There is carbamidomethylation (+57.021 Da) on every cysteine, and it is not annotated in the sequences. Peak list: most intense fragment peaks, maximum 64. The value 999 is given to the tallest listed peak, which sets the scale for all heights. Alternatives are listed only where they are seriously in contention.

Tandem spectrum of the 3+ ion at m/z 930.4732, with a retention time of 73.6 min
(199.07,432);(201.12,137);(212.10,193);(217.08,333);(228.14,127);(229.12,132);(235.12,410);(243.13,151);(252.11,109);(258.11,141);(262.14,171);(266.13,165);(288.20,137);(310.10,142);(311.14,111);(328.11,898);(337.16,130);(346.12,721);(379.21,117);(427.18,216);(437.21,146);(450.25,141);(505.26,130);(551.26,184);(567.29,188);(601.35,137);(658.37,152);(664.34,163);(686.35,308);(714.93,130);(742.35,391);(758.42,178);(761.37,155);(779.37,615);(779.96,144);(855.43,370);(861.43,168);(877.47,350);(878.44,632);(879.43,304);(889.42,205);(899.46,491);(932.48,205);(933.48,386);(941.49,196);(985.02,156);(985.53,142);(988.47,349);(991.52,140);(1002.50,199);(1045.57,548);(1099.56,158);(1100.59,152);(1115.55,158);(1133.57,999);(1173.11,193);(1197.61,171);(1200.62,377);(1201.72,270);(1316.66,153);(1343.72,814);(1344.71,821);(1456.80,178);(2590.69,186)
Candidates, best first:
* ESEVFYELAHQLPLPHNVSSHLDK (0.90)
Modifications: none | Share of listed intensity explained: 42% | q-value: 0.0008 | Protein's organism: Homo sapiens | Precursor neutral mass: 2788.398 Da | Residues the ladder does not order: E1-S2, F5-Q11, P13-L14, P15-H16, N17-V18, S19-L22, D23-K24
Marked peaks: 1133.57 y10 | 328.11 b3-H2O | 1344.71 y12 isotope | 1343.72 y12 | 346.12 b3 | 899.46 y8 | 199.07 b2-H2O | 217.08 b2 | 686.35 y6 | 427.18 b4-H2O | 1173.11 y20++ | 567.29 y10++ | 1456.80 y13 | 262.14 y2 | 1115.55 y10-H2O | 658.37 int. PLPHNV | 450.25 int. LAHQ | 337.16 int. AHQ | 379.21 int. HQL

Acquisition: This sample is of Homo sapiens origin. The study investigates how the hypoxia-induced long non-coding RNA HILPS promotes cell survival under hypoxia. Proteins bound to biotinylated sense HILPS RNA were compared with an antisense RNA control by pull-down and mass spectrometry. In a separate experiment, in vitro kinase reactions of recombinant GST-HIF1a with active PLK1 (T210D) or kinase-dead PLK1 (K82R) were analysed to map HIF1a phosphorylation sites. Biotinylated RNA pull-downs run on SDS-PAGE, whole-lane gel slices excised; kinase reactions (PLK1, GST-HIF1a, cold ATP, 30°C 1 h) run on SDS-PAGE, GST-HIF1a bands excised; in-gel digestion, LC-MS/MS on Q Exactive. The sample: material: in vitro kinase reaction (recombinant GST-HIF1a); treatment: kinase: PLK1 K82R (kinase-dead control). The digesting enzyme was trypsin. Note that the data were acquired on Q Exactive with HCD fragmentation.